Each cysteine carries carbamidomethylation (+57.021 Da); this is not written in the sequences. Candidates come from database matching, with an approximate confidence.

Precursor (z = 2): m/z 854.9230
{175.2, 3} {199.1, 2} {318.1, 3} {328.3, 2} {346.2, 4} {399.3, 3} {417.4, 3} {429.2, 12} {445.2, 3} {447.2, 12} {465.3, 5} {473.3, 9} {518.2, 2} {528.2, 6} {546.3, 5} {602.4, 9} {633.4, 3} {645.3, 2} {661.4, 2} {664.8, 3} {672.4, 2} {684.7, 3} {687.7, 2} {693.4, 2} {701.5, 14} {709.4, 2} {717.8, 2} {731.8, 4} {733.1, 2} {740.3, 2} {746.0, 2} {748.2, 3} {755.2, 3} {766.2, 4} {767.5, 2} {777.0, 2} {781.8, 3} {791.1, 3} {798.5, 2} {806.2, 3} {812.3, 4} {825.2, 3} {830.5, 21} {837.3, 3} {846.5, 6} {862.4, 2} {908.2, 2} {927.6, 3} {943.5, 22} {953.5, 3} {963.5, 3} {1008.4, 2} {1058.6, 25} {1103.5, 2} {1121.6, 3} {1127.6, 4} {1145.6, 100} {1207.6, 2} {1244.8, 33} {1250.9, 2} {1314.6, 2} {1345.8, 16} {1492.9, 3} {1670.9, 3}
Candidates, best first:
1. ESFTVSDIEVEGLQR [very strong, 99%]
Calculated mass: 1707.8315 Da | Precursor mass error: -0.1 ppm | Backbone bonds with an ion: 11 of 14 | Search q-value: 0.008 | Peptide ends: one end was not made by the enzyme
Ions assigned:
* 175.2 = y1
* 199.1 = b2-18
* 346.2 = b3-18
* 399.3 = y3-17
* 447.2 = b4-18
* 465.3 = b4
* 473.3 = y4
* 546.3 = b5-18
* 602.4 = y5
* 633.4 = b6-18
* 701.5 = y6
* 830.5 = y7
* 862.4 = b8-17
* 943.5 = y8
* 1008.4 = b9
* 1058.6 = y9
* 1127.6 = y10-18
* 1145.6 = y10
* 1244.8 = y11
* 1345.8 = y12
* 1492.9 = y13

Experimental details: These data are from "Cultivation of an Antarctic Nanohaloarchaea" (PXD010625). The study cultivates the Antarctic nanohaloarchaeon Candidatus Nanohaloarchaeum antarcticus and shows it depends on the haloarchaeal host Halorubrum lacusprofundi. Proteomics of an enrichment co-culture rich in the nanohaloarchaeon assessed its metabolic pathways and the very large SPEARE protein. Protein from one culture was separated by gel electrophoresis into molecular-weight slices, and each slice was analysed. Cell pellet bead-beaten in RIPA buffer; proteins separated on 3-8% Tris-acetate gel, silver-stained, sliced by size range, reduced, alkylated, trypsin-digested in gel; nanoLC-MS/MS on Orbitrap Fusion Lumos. The sample: run type: fraction series; organism: Candidatus Nanohaloarchaeum antarcticus with Halorubrum lacusprofundi (enrichment co-culture); material: cells (whole cell protein extract); extract: SDS-PAGE gel slice, in-gel trypsin digest; fraction: gel slice 95-175 kDa. The proteins had been digested by trypsin. Measurements were performed with Orbitrap Fusion Lumos as the instrument. Fragment masses are of low resolution, good to about 0.5 m/z.